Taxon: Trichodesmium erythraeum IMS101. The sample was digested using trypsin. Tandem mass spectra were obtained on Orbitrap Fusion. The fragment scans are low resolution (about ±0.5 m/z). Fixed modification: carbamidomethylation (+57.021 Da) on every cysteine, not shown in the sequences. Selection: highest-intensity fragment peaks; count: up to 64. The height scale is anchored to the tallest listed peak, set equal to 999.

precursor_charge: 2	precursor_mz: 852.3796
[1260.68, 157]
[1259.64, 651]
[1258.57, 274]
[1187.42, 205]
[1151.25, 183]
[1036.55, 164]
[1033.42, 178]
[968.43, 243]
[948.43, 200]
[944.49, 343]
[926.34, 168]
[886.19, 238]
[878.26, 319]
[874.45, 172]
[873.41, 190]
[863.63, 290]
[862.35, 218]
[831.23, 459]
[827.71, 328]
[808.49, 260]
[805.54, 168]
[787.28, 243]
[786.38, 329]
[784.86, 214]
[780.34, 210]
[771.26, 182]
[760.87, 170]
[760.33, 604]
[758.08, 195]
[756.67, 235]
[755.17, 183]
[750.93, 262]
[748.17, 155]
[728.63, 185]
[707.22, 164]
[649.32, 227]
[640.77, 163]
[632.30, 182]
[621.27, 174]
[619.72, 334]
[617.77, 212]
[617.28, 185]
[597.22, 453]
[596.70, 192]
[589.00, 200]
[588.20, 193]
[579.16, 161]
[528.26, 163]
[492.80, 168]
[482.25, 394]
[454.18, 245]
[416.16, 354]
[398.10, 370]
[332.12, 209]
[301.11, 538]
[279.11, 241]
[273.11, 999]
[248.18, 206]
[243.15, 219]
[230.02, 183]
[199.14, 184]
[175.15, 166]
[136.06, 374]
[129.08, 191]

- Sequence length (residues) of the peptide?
  Residues: 14.

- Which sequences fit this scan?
  HYDTDQALYDSFTK (confidence 99%)

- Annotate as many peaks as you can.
  m/z 129.08: y1-H2O
m/z 136.06: imm Y
m/z 248.18: y2
m/z 273.11: a2
m/z 301.11: b2
m/z 398.10: b3-H2O
m/z 416.16: b3
m/z 482.25: y4
m/z 597.22: y5
m/z 632.30: b5
m/z 760.33: y6 or b6
m/z 831.23: b7
m/z 873.41: y7
m/z 944.49: y8
m/z 1187.42: y10

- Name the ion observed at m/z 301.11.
  The annotation at m/z 301.11 is b2, which stands for the first 2 residues (HY), charge 1+.